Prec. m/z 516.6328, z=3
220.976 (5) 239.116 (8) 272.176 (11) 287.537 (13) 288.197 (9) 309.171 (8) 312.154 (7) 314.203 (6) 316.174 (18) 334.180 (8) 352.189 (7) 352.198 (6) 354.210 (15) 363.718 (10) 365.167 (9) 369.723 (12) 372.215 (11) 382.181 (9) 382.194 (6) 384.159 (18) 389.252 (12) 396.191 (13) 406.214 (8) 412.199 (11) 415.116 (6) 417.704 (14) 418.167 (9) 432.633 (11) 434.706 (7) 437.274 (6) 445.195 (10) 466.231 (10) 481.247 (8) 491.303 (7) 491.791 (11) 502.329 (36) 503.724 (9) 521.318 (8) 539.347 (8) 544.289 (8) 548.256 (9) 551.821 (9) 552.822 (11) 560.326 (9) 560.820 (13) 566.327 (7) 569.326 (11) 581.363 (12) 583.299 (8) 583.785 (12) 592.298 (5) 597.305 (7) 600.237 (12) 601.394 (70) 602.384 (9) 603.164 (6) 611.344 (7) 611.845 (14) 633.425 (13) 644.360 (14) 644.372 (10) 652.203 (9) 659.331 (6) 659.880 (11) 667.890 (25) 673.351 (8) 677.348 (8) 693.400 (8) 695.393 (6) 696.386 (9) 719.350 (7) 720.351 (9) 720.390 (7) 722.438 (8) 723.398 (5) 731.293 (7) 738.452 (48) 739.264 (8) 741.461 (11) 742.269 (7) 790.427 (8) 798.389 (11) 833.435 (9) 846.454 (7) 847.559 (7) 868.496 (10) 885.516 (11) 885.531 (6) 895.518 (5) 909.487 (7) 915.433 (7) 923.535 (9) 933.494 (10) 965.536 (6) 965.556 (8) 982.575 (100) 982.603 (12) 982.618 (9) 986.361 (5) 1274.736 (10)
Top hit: TLITHPFHVITLR [firm]
Modified residues: none; Elemental formula: C73H118N20O17; Bond coverage: 8 of 12; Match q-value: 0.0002; Measured neutral mass: 1546.877 Da
Assignments: y2 288.197, internal-VIT 314.203, y3-NH3 372.215, internal-HPF 382.181, y3 389.252, y8^2 491.791, y4 502.329, y9-NH3^2 551.821, y9^2 560.326, b5 566.327, y5 601.394, y6 738.452, y7-NH3 868.496, y7 885.531, y8-NH3 965.556, y8 982.575

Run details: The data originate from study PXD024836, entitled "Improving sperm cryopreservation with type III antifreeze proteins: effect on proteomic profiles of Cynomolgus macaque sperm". Conditions of this sample: organism: Macaca fascicularis; material: sperm. The proteins were cleaved with trypsin. MS/MS acquired on timsTOF Pro.